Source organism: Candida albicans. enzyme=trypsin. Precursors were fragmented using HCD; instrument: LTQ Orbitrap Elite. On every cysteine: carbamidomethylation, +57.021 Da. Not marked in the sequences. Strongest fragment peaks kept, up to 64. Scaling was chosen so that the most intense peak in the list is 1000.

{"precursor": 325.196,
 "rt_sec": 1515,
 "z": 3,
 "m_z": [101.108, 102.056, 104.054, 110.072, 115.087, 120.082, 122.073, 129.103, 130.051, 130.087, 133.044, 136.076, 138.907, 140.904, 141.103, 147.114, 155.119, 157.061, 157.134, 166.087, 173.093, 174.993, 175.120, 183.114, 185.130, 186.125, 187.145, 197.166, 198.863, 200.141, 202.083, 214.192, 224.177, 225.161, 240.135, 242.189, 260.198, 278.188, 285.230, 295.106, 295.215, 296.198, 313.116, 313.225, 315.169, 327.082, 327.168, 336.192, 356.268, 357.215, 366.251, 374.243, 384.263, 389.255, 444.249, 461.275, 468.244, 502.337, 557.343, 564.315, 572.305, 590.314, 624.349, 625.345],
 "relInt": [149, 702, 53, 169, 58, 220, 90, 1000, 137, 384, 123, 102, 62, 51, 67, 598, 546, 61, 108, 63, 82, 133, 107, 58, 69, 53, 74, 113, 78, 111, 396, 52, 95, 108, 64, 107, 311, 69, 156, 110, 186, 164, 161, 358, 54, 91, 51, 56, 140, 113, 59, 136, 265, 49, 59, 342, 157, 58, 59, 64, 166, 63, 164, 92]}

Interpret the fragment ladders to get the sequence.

The neutral mass of the precursor (m/z 325.196, 3+) is 972.566 Da.

Here is the y series, read from the C-terminus and starting from water plus a proton (19.018):
y1 147.114: +128.096 = K
y2 260.198: +113.084 = L/I
y3 374.243: +114.045 = N
y4 461.275: +87.032 = S
y5 590.314: +129.039 = E
Gap from the last y ion to MH+: 383.26 = a gap, not read here

The b-ion series, read from the N-terminus, with a start of 1.007 (one proton):
b2 242.189: +241.182 = perhaps K + L/I (order unknown)
b3 313.225: +71.036 = A
b4 384.263: +71.038 = A

These steps get as far as [241.182 Da]AAESNLK, leaving the gaps open. L = Leu or Ile.

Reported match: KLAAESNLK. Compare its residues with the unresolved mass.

241.182: KL, 241.179 by calculation
Peptide mass: 972.560 Da (calculated).

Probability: 99%
Fragment matches:
| m/z | ion |
|---|---|
| 101.108 | a(1) |
| 102.056 | imm. E |
| 129.103 | y(1)-H2O |
| 130.087 | y(1)-NH3 |
| 147.114 | y(1) |
| 214.192 | a(2) |
| 224.177 | b(2)-H2O |
| 225.161 | b(2)-NH3 |
| 242.189 | b(2) |
| 260.198 | y(2) |
| 285.230 | a(3) |
| 295.215 | b(3)-H2O |
| 296.198 | b(3)-NH3 |
| 313.225 | b(3) |
| 315.169 | int(SNL) |
| 356.268 | a(4) |
| 357.215 | y(3)-NH3 |
| 366.251 | b(4)-H2O |
| 374.243 | y(3) |
| 384.263 | b(4) |
| 444.249 | y(4)-NH3 |
| 461.275 | y(4) |
| 572.305 | y(5)-H2O |
| 590.314 | y(5) |